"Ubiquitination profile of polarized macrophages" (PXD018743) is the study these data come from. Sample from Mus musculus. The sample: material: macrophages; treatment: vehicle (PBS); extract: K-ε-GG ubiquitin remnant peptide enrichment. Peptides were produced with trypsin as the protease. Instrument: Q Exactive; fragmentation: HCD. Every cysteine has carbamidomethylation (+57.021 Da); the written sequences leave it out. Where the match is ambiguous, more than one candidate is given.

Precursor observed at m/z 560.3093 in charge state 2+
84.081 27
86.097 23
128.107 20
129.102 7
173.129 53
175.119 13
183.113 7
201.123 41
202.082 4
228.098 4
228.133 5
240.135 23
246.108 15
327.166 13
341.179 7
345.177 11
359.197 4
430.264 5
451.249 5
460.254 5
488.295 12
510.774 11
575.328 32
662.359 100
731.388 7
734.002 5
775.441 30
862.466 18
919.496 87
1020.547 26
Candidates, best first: {"VTGSLSSAK(gg)R": "firm, 99%"}
Modified residues: a diglycine remnant of ubiquitin on K9 | Chemical formula: C45H82N16O17 | Bonds covered: 8 of 9 | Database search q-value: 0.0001 | Protein match: Flap endonuclease 1 (Fen1, P39749) | Protein positions: 344-353 | Protein's organism: Mus musculus | Order not shown by the fragments: A8-K9
Annotated peaks:
  86.097 imm. L/I
  173.129 a2
  175.119 y1
  183.113 b2-H2O
  201.123 b2
  228.098 int(TGS-H2O)
  240.135 b3-H2O
  246.108 int(TGS)
  327.166 b4-H2O
  345.177 b4
  451.249 y8-H2O(2+)
  460.254 y8(2+)
  488.295 y3
  510.774 y9(2+)
  575.328 y4
  662.359 y5
  775.441 y6
  862.466 y7
  919.496 y8
  1020.547 y9